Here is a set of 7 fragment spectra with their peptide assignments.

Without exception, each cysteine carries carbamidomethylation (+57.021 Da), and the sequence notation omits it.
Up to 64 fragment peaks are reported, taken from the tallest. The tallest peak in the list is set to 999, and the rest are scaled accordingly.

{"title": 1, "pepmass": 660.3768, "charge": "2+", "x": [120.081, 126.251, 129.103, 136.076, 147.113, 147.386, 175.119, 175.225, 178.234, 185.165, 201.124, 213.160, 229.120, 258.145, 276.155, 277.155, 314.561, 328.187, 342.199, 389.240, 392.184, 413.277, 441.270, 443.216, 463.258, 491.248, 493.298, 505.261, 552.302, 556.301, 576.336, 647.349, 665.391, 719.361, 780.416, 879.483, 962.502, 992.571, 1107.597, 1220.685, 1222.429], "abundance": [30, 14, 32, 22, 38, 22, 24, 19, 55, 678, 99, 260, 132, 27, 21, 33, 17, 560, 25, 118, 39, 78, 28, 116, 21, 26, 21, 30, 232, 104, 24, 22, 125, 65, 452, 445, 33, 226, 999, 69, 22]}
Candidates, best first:
1. VLDLVDIYLEK | 0.99
Molecular formula: C62H102N12O19
Explained intensity: 90%
Precursor neutral mass: 1318.739 Da
Peak assignments:
y1-H2O 129.10
immonium Y 136.08
y1 147.11
a2 185.17
int LD-CO 201.12
b2 213.16
int LD 229.12
y2-H2O 258.15
y2 276.16
int IY 277.16
b3 328.19
y3 389.24
int DIY 392.18
a4 413.28
b4 441.27
int DLVD 443.22
int VDIY 491.25
y4 552.30
y5 665.39
y6 780.42
y7 879.48
y8 992.57
y9 1107.60
y10 1220.69

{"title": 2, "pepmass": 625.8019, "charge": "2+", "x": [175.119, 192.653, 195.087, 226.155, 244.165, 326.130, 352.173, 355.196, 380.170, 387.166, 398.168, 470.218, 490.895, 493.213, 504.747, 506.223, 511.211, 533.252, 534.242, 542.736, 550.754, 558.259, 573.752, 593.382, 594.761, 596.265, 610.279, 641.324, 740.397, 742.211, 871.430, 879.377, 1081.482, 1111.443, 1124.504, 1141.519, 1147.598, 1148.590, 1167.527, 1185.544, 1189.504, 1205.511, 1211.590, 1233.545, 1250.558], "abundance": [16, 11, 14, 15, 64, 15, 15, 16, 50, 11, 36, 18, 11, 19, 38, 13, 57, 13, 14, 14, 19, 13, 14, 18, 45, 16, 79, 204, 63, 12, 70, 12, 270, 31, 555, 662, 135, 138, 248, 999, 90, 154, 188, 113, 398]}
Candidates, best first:
1. NAGHMVPGDQPK | 0.90
Molecular formula: C52H83N17O17S
Explained intensity: 14%
Precursor neutral mass: 1249.589 Da
Peak assignments:
y2-H2O 226.16
y2 244.17
a4 352.17
y3-NH3 355.20
b4 380.17
y4-NH3 470.22
y9 2+ 504.75
b5 511.21
y10 2+ 533.25
b6 610.28
y6 641.32
y7 740.40
y8 871.43
b9 879.38

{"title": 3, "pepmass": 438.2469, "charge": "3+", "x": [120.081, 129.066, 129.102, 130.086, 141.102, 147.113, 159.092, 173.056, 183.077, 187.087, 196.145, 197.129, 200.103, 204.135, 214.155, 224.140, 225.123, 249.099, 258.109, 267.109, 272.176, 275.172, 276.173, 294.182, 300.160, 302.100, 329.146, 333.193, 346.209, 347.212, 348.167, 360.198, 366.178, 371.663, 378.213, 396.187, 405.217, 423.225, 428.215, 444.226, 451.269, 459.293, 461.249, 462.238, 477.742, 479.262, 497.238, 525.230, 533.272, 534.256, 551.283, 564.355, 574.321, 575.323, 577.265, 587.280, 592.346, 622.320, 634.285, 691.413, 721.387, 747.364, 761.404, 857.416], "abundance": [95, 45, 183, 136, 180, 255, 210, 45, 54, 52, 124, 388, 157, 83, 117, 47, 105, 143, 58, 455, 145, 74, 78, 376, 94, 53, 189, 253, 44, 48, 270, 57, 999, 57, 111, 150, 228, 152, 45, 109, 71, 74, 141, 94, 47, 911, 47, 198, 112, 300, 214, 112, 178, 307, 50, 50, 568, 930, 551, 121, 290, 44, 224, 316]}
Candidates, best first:
1. EHVLIVAQEFK | 0.99
Molecular formula: C61H97N15O17
Explained intensity: 61%
Protein: Ribosomal RNA processing protein 1 homolog (LOC113502729, A0A7E5WHI2)
Precursor neutral mass: 1311.719 Da
Peak assignments:
immonium F 120.08
y1-H2O 129.10
y1-NH3 130.09
y1 147.11
int AQ 200.10
b2-H2O 249.10
int QE 258.11
b2 267.11
y2-H2O 276.17
y2 294.18
int AQE 329.15
b6 2+ 346.21
b3-H2O 348.17
b3 366.18
y3-H2O 405.22
y3 423.23
int VAQE 428.22
a4 451.27
b4-H2O 461.25
b4 479.26
y4-H2O 533.27
y4-NH3 534.26
y4 551.28
a5 564.36
b5 592.35
y5 622.32
b6 691.41
y6 721.39

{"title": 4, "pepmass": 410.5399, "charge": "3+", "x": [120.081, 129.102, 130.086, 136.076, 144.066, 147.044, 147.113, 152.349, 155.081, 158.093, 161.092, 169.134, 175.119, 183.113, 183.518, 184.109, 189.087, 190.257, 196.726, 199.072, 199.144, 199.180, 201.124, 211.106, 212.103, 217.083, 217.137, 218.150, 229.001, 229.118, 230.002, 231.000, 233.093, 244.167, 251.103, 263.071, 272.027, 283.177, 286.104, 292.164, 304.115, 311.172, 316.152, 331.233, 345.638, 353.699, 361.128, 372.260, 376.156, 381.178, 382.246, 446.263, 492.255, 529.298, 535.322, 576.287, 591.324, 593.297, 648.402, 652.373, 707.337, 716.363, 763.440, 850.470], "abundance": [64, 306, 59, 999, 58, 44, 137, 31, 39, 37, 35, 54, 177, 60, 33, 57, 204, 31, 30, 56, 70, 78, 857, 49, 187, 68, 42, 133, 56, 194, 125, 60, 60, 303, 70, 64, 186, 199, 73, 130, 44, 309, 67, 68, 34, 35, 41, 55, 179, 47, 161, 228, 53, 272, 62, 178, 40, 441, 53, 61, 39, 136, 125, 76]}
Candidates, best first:
1. YDTSDLYKPK | 0.99
Molecular formula: C56H84N12O19
Explained intensity: 29%
Precursor neutral mass: 1228.598 Da
Peak assignments:
y1-H2O 129.10
y1-NH3 130.09
immonium Y 136.08
y1 147.11
y2 244.17
a2 251.10
int DTS-H2O 286.10
int DTS 304.12
int SDL 316.15
y3 372.26
y4 535.32
y5 648.40
y6 763.44
y7 850.47

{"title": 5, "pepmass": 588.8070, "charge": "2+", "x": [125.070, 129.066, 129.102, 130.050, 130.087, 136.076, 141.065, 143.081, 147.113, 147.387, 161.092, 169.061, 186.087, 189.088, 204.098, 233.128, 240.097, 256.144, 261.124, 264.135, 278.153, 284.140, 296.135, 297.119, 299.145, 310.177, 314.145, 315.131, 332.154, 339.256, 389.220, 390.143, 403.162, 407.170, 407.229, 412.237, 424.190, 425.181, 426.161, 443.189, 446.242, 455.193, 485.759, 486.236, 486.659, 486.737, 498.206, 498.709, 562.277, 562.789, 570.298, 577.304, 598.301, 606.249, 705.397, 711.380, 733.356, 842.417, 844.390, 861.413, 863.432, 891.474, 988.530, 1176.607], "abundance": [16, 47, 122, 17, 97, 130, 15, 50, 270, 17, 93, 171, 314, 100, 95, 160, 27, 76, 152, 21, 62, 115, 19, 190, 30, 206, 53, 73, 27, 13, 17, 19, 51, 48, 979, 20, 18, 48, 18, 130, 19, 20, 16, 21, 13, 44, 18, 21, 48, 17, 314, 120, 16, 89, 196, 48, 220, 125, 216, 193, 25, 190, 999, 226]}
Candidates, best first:
1. STPWKGELMK | 0.99
Molecular formula: C53H85N13O15S
Explained intensity: 37%
Precursor neutral mass: 1175.599 Da
Peak assignments:
y1-H2O 129.10
y1-NH3 130.09
y1 147.11
a2 161.09
b2 189.09
y2-NH3 261.12
y2 278.15
int PWK 412.24
y7 2+ 446.24
y8-H2O 2+ 485.76
y5 577.30
int PWKGE 598.30
y6 705.40
int PWKGEL 711.38
y7 891.47
y8 988.53
prec 1176.61

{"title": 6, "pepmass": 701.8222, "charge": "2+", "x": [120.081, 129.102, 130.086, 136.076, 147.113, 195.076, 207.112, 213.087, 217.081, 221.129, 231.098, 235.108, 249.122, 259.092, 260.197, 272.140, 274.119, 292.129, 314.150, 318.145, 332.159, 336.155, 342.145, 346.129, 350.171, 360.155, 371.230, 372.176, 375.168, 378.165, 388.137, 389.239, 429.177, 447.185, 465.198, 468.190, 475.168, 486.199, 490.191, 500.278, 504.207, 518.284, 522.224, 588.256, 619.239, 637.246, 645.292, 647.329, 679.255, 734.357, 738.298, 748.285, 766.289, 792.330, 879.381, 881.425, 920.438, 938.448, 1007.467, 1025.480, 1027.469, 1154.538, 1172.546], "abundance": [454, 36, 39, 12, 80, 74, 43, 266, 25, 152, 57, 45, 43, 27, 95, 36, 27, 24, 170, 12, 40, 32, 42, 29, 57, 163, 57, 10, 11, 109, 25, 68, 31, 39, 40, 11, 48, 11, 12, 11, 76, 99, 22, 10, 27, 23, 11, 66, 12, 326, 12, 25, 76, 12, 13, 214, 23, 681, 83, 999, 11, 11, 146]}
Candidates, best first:
1. (+42.01)-STFSGFSEEELK | 0.99
Molecular formula: C62H91N13O24
Explained intensity: 87%
Precursor neutral mass: 1401.630 Da
Peak assignments:
immonium F 120.08
y1-H2O 129.10
y1-NH3 130.09
y1 147.11
int FS-CO 207.11
b2-H2O 213.09
int SE 217.08
int TF-CO 221.13
b2 231.10
int FS 235.11
int TF 249.12
int EE 259.09
y2 260.20
int FSG-H2O 274.12
int FSG 292.13
int TFS-H2O 318.15
int TFS 336.16
a3 350.17
b3-H2O 360.16
y3-H2O 371.23
int EEL 372.18
b3 378.17
int EEE 388.14
y3 389.24
b4-H2O 447.19
b4 465.20
int SEEE 475.17
b5-H2O 504.21
y4 518.28
b5 522.22
y5 647.33
y6 734.36
y7 881.43
y8-H2O 920.44
y8 938.45
y9-H2O 1007.47
y9 1025.48
y10-H2O 1154.54
y10 1172.55

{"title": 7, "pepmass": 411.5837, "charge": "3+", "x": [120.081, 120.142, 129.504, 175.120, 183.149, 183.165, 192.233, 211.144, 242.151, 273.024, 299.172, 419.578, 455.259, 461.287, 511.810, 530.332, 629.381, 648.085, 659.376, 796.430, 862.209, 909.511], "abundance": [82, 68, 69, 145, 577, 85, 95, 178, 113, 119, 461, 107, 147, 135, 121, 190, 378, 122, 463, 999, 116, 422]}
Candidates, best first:
1. LPILHEILER | 0.99
Molecular formula: C57H97N15O15
Explained intensity: 65%
Protein: GPI ethanolamine phosphate transferase 3 isoform X1 (LOC113504008, A0A7E5WP80)
Precursor neutral mass: 1231.729 Da
Peak assignments:
y1 175.12
a2 183.15
b2 211.14
y7 2+ 455.26
int PILH 461.29
y8 2+ 511.81
y4 530.33
y5 659.38
y6 796.43
y7 909.51

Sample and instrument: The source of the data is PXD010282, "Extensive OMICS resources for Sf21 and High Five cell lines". The study's record names Spodoptera frugiperda and Trichoplusia ni. The enzyme used for digestion was trypsin. Note that fragments of known charge are reported as if singly charged.